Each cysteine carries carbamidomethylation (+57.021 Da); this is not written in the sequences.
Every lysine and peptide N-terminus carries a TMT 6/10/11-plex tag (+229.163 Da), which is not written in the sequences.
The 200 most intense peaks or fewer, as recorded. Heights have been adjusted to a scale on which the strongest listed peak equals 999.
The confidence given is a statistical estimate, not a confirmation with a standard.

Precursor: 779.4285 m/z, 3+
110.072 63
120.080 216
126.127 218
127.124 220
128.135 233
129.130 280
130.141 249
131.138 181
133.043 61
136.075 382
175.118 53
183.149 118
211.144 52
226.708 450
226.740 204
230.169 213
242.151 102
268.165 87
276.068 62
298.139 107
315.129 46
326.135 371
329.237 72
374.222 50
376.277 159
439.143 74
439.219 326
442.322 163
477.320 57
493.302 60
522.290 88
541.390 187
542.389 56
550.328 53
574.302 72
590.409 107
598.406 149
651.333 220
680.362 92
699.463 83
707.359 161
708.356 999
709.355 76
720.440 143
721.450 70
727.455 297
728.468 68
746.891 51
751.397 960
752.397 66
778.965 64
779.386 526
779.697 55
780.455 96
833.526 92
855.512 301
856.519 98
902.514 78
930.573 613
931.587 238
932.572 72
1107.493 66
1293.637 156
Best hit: VIVGEQYCDIPLGLYVIR [0.99]
PTMs: only the fixed ones
Monoisotopic mass: 2335.2813 Da
Precursor mass error: -7.5 ppm
Share of listed intensity explained: 44%
Neutral mass: 2335.264 Da
Residues whose order the peaks leave open: Y7-D9, G13-L14, Y15-I17
Fragment assignments: 930.573 y8; 136.075 immonium Y; 855.512 b6; 727.455 b5; 129.130 tag reporter; 130.141 tag reporter; 931.587 y8 isotope; 128.135 tag reporter; 127.124 tag reporter; 126.127 tag reporter; 230.169 cleaved tag; 541.390 b3; 131.138 tag reporter; 442.322 b2; 1293.637 b9; 598.406 b4; 720.440 y6; 856.519 b6 isotope; 833.526 y7; 268.165 int PLG; 699.463 a5; 329.237 b1; 721.450 y6 isotope; 728.468 b5 isotope; 133.043 immonium C(cam); 542.389 b3 isotope; 175.118 y1; 550.328 y4; 315.129 int GEQ

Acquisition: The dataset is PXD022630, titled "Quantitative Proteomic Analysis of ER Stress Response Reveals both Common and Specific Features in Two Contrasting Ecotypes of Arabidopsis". Material from Arabidopsis thaliana was analysed. Experimental condition: material: whole seedlings. Proteins were proteolysed with trypsin. Run on Q Exactive, fragmented with HCD.